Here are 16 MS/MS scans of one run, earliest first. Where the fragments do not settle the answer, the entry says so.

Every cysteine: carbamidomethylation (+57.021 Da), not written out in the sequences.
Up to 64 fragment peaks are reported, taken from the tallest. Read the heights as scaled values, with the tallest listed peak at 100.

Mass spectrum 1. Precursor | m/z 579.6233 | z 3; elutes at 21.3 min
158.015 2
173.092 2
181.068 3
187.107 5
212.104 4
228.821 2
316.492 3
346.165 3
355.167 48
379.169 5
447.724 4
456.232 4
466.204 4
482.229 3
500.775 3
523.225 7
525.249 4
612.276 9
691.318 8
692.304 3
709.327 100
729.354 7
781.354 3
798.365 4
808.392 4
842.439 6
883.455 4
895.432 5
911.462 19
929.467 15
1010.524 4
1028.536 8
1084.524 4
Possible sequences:
1) GTAANKEGISVPSGHSGPA, probability 90%
Matched intensity: 87%; Precursor neutral mass: 1735.848 Da
Matched peaks: [(173.09, "int TA"), (187.11, "y2"), (212.10, "b3-H2O"), (346.17, "y8-H2O^2+"), (355.17, "y8^2+"), (456.23, "b10-H2O^2+"), (466.20, "int PSGHS"), (523.23, "int PSGHSG"), (525.25, "y6"), (612.28, "y7"), (691.32, "y8-H2O"), (709.33, "y8"), (729.35, "b8"), (808.39, "y9"), (842.44, "b9"), (895.43, "y10"), (911.46, "b10-H2O"), (929.47, "b10"), (1010.52, "b11-H2O"), (1028.54, "b11")]

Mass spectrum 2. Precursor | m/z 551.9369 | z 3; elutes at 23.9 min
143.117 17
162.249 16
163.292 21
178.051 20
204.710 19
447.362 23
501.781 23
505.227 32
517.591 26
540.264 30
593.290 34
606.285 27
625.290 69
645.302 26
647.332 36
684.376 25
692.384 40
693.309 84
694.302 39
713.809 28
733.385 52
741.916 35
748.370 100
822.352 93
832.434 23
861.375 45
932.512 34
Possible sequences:
1) LKGEGFTVESTGDADK, probability 90%
Matched intensity: 26%; Precursor neutral mass: 1652.789 Da
Matched peaks: [(505.23, "y5"), (693.31, "y7"), (733.39, "b7"), (822.35, "y8")]

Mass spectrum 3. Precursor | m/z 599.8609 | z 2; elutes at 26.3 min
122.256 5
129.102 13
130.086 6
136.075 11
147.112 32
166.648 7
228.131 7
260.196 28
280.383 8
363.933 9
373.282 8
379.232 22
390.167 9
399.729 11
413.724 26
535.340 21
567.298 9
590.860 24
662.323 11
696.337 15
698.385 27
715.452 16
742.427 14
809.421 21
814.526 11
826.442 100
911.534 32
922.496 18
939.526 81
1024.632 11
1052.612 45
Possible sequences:
1) ERQ(deam)IAVQILK, probability 85%
2) ERQIAVQ(deam)ILK, probability 5%
The fragments leave the site open.
Matched intensity: 73%; Precursor neutral mass: 1197.707 Da
Matched peaks (first sequence): [(129.10, "y1-H2O"), (130.09, "y1-NH3"), (147.11, "y1"), (260.20, "y2"), (373.28, "y3"), (413.72, "b7^2+"), (535.34, "y9^2+"), (590.86, "prec-H2O^2+"), (698.39, "b6"), (809.42, "b7-NH3"), (826.44, "b7"), (911.53, "a8"), (922.50, "b8-NH3"), (939.53, "b8"), (1052.61, "b9")]

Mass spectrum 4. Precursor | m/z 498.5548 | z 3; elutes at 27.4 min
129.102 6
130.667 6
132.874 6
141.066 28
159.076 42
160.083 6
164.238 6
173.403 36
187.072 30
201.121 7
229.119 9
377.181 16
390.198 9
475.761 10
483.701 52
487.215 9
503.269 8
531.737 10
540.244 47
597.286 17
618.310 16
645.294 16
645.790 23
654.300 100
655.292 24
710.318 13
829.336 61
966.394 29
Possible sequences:
1) GEDLLHSSDYSDR, probability 90%
Matched intensity: 66%; Precursor neutral mass: 1492.643 Da
Matched peaks: [(159.08, "a2"), (187.07, "b2"), (229.12, "int DL"), (377.18, "y3"), (483.70, "y8^2+"), (540.24, "y4"), (645.29, "y11-H2O^2+"), (645.79, "y11-NH3^2+"), (654.30, "y11^2+"), (829.34, "y7"), (966.39, "y8")]

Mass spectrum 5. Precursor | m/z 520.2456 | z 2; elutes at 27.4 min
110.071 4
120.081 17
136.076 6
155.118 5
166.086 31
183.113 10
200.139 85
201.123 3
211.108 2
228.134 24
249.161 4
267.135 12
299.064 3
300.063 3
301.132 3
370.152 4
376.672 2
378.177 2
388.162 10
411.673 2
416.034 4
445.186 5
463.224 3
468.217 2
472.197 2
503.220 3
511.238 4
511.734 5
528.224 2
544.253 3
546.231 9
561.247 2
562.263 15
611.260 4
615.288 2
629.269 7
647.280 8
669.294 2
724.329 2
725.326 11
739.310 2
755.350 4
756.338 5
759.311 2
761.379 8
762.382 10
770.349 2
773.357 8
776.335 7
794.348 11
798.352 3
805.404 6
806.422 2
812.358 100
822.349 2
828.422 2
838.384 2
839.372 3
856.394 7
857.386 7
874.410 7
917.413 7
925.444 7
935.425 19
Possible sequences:
1) NLSYHGTTF, probability 99%
Matched intensity: 74%; Precursor neutral mass: 1038.477 Da
Matched peaks: [(110.07, "immonium H"), (120.08, "immonium F"), (136.08, "immonium Y"), (166.09, "y1"), (183.11, "int LS-H2O"), (200.14, "a2"), (201.12, "int LS"), (211.11, "b2-NH3"), (228.13, "b2"), (267.14, "y2"), (301.13, "int YH"), (370.15, "int SYH-H2O"), (378.18, "b7-H2O^2+"), (388.16, "int SYH"), (445.19, "int SYHG"), (463.22, "y8^2+"), (511.24, "prec-H2O^2+"), (511.73, "prec-NH3^2+"), (544.25, "y5-H2O"), (562.26, "y5"), (615.29, "b5"), (725.33, "y6"), (755.35, "b7-H2O"), (756.34, "b7-NH3"), (773.36, "b7"), (794.35, "y7-H2O"), (812.36, "y7"), (856.39, "b8-H2O"), (857.39, "b8-NH3"), (874.41, "b8"), (925.44, "y8")]

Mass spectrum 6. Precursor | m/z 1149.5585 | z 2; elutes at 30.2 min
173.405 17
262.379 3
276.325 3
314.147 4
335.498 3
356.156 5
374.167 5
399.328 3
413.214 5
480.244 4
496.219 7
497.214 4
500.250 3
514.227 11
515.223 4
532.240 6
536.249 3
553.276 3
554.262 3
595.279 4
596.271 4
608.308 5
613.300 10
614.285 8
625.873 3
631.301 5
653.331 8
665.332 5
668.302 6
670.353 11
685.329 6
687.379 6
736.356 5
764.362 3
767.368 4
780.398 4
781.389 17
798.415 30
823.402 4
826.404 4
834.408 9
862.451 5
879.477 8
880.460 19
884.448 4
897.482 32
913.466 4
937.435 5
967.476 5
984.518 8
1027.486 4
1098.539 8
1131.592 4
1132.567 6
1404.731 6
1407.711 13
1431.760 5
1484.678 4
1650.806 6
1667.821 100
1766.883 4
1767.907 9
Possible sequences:
1) SANTSAVPSGSQLANANYNYIR, probability 90%
Matched intensity: 39%; Precursor neutral mass: 2297.102 Da
Matched peaks: [(356.16, "b4-H2O"), (374.17, "b4"), (514.23, "b6-H2O"), (532.24, "b6"), (554.26, "int YNYI"), (613.30, "b7-H2O"), (614.29, "b7-NH3"), (631.30, "b7"), (670.35, "y11^2+"), (834.41, "y15^2+"), (913.47, "y7"), (1027.49, "y8"), (1098.54, "y9"), (1650.81, "y15-NH3"), (1667.82, "y15"), (1766.88, "y16")]

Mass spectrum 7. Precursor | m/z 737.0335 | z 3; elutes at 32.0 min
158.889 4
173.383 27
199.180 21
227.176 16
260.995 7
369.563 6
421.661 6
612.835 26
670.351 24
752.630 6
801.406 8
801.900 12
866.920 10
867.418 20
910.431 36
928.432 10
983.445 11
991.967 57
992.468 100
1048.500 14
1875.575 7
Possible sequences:
1) ILYSMFDN(deam)GYRPDRPHVK, probability 90%
Matched intensity: 83%; Precursor neutral mass: 2208.079 Da
Matched peaks: [(199.18, "a2"), (227.18, "b2"), (612.84, "y10^2+"), (670.35, "y11^2+"), (801.41, "y13^2+"), (801.90, "y13^2+ M+1"), (866.92, "y14^2+"), (867.42, "y14^2+ M+1"), (910.43, "y15^2+"), (983.45, "y16-NH3^2+"), (991.97, "y16^2+"), (992.47, "y16^2+ M+1"), (1048.50, "y17^2+")]

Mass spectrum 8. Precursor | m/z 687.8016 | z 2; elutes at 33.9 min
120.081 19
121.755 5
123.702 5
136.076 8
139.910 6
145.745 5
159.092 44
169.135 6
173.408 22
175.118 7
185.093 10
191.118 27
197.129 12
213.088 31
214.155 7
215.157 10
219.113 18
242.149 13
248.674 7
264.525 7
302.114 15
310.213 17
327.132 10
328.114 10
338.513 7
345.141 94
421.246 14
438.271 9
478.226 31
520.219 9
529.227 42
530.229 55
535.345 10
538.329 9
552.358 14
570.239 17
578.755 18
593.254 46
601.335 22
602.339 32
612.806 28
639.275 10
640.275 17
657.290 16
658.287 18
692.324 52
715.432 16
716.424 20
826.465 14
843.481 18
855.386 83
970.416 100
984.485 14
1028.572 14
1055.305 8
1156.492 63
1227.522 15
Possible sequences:
1) FAWDYVN(deam)STDR, probability 99%
Matched intensity: 45%; Precursor neutral mass: 1373.589 Da
Matched peaks: [(120.08, "immonium F"), (136.08, "immonium Y"), (159.09, "immonium W"), (175.12, "y1"), (191.12, "a2"), (219.11, "b2"), (302.11, "int WD"), (478.23, "y4"), (520.22, "b4"), (570.24, "y9-NH3^2+"), (578.76, "y9^2+"), (593.25, "y5"), (692.32, "y6"), (855.39, "y7"), (970.42, "y8"), (1156.49, "y9"), (1227.52, "y10")]

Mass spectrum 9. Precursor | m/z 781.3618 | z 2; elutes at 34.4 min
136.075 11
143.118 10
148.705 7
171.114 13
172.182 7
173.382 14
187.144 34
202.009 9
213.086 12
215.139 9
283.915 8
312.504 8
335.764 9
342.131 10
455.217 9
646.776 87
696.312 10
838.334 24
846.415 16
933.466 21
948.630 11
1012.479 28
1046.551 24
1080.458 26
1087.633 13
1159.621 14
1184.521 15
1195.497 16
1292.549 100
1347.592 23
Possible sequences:
1) TIYGDPDRFVDTY, probability 75%
Precursor neutral mass: 1560.709 Da
Matched peaks: [(136.08, "immonium Y"), (187.14, "a2"), (215.14, "b2"), (1012.48, "y8"), (1184.52, "y10"), (1347.59, "y11")]

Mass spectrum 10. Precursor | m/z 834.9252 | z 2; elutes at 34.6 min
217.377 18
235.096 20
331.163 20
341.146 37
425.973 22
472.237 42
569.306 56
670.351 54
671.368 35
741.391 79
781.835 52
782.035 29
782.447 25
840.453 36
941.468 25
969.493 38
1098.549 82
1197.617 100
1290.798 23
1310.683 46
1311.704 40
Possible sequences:
1) N(deam)GSVIVEEVATPQ(deam)PAR, probability 95%
Matched intensity: 65%; Precursor neutral mass: 1667.836 Da
Matched peaks: [(341.15, "b4-H2O"), (472.24, "b5"), (569.31, "y5"), (670.35, "y6"), (741.39, "y7"), (840.45, "y8"), (969.49, "y9"), (1098.55, "y10"), (1197.62, "b12"), (1310.68, "y12")]

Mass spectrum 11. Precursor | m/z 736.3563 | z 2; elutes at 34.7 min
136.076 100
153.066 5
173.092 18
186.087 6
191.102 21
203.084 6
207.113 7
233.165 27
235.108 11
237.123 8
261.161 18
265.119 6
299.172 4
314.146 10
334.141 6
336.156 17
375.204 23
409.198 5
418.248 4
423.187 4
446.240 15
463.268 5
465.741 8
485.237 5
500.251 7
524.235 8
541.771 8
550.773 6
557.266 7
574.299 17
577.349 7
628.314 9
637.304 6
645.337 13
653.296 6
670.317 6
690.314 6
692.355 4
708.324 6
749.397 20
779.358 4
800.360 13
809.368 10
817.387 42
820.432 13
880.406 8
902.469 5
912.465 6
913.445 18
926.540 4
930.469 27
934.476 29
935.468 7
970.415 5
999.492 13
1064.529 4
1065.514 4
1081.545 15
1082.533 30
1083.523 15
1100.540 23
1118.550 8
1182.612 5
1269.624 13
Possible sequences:
1) FLNAQAGDLSTYAT, probability 99%
Matched intensity: 65%; Precursor neutral mass: 1470.698 Da
Matched peaks: [(136.08, "immonium Y"), (173.09, "y2-H2O"), (186.09, "int NA"), (191.10, "y2"), (207.11, "int YA-CO"), (233.17, "a2"), (235.11, "int YA"), (237.12, "int TY-CO"), (261.16, "b2"), (265.12, "int TY"), (299.17, "int LNA"), (314.15, "int NAQ"), (336.16, "y3-H2O"), (375.20, "b3"), (418.25, "a4"), (423.19, "int STYA"), (446.24, "b4"), (524.24, "y5-H2O"), (574.30, "b5"), (628.31, "b6-NH3"), (645.34, "b6"), (800.36, "b8-NH3"), (809.37, "y8-H2O"), (817.39, "b8"), (880.41, "y9-H2O"), (902.47, "a9"), (912.47, "b9-H2O"), (913.45, "b9-NH3"), (930.47, "b9"), (999.49, "b10-H2O"), (1100.54, "b11-H2O"), (1118.55, "b11")]

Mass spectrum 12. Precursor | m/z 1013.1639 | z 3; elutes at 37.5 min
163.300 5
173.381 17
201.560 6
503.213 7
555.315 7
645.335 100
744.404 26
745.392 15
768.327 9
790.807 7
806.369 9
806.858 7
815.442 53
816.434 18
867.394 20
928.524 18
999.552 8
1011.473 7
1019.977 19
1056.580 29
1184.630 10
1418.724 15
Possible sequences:
1) TFVDSM(ox)AVTAN(deam)GSELALEQGAIAVPASQSR, probability 90%
Matched intensity: 66%; Precursor neutral mass: 3036.470 Da
Matched peaks: [(645.34, "y6"), (744.40, "y7"), (768.33, "b7"), (815.44, "y8"), (867.39, "b8"), (928.52, "y9"), (999.55, "y10"), (1056.58, "y11"), (1184.63, "y12")]

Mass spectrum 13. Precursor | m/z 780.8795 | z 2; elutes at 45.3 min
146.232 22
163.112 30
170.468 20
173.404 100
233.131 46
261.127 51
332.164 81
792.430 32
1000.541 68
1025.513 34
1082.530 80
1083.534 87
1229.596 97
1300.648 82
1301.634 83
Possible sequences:
1) M(ox)IAFGFLDSW(diox)LGR, probability 35%
Precursor neutral mass: 1559.744 Da
Matched peaks: [(233.13, "a2"), (261.13, "b2"), (332.16, "b3"), (1025.51, "y8"), (1082.53, "y9"), (1083.53, "y9 M+1"), (1229.60, "y10"), (1300.65, "y11")]

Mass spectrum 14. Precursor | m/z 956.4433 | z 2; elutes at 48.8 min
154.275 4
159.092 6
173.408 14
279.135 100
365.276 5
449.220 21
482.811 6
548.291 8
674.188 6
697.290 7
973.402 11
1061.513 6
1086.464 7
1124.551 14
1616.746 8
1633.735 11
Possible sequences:
1) GQALM(ox)LSGDPQGDSLFYP, probability 55%
Precursor neutral mass: 1910.872 Da
Matched peaks: [(279.14, "y2"), (1616.75, "b16-NH3"), (1633.74, "b16")]

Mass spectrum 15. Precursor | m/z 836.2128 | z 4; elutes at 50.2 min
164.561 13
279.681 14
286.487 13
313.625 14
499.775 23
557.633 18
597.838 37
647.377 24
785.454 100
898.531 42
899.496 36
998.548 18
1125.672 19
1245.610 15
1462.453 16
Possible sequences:
1) RVNVFDPAVLTVGQIEAGTTFNIIPELATVR as its M+1 isotope, probability 60%
Precursor neutral mass: 3340.822 Da (M+1 peak)
Matched peaks: [(499.78, "b9^2+"), (597.84, "b11-H2O^2+"), (647.38, "b12-H2O^2+"), (785.45, "y7"), (898.53, "y8"), (998.55, "b9"), (1125.67, "y10")]

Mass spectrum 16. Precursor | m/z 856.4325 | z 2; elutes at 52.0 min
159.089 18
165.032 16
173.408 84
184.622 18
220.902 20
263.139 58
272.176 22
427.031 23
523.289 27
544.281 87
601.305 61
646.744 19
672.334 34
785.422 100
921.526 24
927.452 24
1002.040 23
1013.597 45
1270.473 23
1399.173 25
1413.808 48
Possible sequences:
1) YADSYTLILAGPPSPF, probability 90%
Matched intensity: 46%; Precursor neutral mass: 1710.850 Da
Matched peaks: [(263.14, "y2"), (544.28, "y5"), (601.31, "y6"), (672.33, "y7"), (785.42, "y8"), (927.45, "b8")]

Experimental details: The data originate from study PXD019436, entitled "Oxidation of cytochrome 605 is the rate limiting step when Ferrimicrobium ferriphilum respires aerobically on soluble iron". The biological source of the sample is Ferrimicrobium acidiphilum DSM 19497. Conditions of this sample: strain: DSM 19497; material: cells. Proteolysis was carried out with trypsin. Acquisition details: instrument Orbitrap Fusion, fragmentation HCD.